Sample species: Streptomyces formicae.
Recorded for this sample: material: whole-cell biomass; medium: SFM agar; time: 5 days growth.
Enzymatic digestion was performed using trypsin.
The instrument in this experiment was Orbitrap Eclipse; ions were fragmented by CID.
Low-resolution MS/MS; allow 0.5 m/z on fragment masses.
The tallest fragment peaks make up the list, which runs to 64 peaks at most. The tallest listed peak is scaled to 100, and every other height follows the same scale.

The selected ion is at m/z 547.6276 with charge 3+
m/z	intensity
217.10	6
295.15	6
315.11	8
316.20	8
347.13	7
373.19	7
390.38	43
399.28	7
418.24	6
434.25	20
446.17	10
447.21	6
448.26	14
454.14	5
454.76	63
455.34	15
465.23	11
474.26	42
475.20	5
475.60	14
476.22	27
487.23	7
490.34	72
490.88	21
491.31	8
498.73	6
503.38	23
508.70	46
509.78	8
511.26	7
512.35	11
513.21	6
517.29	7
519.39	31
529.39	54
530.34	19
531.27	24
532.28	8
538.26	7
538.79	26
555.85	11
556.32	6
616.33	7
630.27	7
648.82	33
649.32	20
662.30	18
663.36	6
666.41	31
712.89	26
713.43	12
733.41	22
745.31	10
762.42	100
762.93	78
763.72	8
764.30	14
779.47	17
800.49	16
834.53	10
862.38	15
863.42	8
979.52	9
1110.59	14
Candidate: (+304.21)-VDFIEAMWQVV, 0.90
Mass error: +0.3 ppm
Intensity explained: 46%
Bond coverage: 9 of 10
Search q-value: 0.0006
Precursor neutral mass: 1639.861 Da
Residues whose order the peaks leave open: V1-D2
Peak annotations:
m/z 217.10: y2
m/z 390.38: b4++
m/z 454.76: b5++
m/z 490.34: b6++
m/z 519.39: b2
m/z 531.27: y4
m/z 532.28: y4 isotope
m/z 555.85: b7++
m/z 648.82: b8++
m/z 662.30: y5
m/z 663.36: y5 isotope
m/z 666.41: b3
m/z 712.89: b9++
m/z 733.41: y6
m/z 762.42: b10++
m/z 779.47: b4
m/z 862.38: y7
m/z 863.42: y7 isotope
m/z 979.52: b6
m/z 1110.59: b7